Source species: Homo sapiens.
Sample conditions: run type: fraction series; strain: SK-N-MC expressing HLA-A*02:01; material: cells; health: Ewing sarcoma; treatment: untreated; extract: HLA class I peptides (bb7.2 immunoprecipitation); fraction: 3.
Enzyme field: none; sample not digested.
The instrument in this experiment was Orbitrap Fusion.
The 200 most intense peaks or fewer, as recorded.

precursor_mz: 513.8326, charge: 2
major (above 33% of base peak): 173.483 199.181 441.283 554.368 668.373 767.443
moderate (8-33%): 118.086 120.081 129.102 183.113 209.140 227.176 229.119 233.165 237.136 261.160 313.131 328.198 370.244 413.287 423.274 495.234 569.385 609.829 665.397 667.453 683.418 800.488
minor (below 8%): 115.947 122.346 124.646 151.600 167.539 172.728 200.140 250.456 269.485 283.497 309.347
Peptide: KAQILELLV (very high)
Modifications: none | Calculated monoisotopic mass: 1025.6485 Da | Mass error: +2.1 ppm | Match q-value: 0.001 | Precursor neutral mass: 1025.651 Da
Peaks accounted for: 118.086 y1+, 183.113 b2-NH3+, 200.140 b2+, 328.198 b3+, 413.287 a4+, 423.274 b4-H2O+, 441.283 b4+, 554.368 b5+, 665.397 b6-H2O+